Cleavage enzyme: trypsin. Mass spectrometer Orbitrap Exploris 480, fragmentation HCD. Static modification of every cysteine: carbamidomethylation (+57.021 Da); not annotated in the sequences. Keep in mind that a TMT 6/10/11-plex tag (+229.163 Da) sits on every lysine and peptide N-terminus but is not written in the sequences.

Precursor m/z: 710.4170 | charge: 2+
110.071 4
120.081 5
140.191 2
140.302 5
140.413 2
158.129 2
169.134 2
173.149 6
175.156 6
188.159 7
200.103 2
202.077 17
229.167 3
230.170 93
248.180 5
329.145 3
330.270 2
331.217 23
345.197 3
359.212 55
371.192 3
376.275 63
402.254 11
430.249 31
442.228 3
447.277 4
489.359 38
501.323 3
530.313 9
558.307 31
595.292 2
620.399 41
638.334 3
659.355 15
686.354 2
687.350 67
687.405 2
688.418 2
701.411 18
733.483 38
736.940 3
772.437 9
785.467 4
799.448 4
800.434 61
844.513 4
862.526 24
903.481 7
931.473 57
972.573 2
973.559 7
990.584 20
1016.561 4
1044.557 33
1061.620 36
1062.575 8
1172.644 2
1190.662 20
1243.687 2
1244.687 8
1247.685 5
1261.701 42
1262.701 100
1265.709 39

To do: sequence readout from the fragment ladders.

The precursor's neutral mass is 1418.819 Da, given m/z 710.4170 and charge 2+.

y series, read from the C-terminus, beginning at water plus a proton (19.018):
y1 376.275: +357.257 = K(+229.16)
y2 489.359: +113.084 = L/I
y3 620.399: +131.040 = M
y4 733.483: +113.084 = L/I
y5 862.526: +129.043 = E
y6 990.584: +128.058 = Q
y7 1061.620: +71.036 = A
Whole peptide (MH+) minus the last y ion: 358.21 = E with the terminal +229.16

b-ion ladder, read starting at the N-terminus, from a single proton (1.007):
b1 359.212: +358.205 = E with the terminal +229.16
b2 430.249: +71.037 = A
b3 558.307: +128.058 = Q
b4 687.350: +129.043 = E
b5 800.434: +113.084 = L/I
b6 931.473: +131.039 = M
b7 1044.557: +113.084 = L/I
Between the last b ion and the whole peptide (MH+ - H2O): 357.26 = K(+229.16)

EAQELMLK matches; calculated mass 1418.821 Da. The steps do not tell L from I, so the letters chosen there are not shown by the ladders.

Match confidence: 99%
Peak labels: 200.103 (internal AQ), 230.170 (cleaved tag), 329.145 (internal AQE), 331.217 (a1), 359.212 (b1), 371.192 (internal QEL), 376.275 (y1), 402.254 (a2), 430.249 (b2), 442.228 (internal AQEL), 489.359 (y2), 530.313 (a3), 558.307 (b3), 620.399 (y3), 659.355 (a4), 687.350 (b4), 701.411 (prec-H2O^2), 733.483 (y4), 772.437 (a5), 800.434 (b5), 844.513 (y5-H2O), 862.526 (y5), 903.481 (a6), 931.473 (b6), 972.573 (y6-H2O), 973.559 (y6-NH3), 990.584 (y6), 1016.561 (a7), 1044.557 (b7), 1061.620 (y7)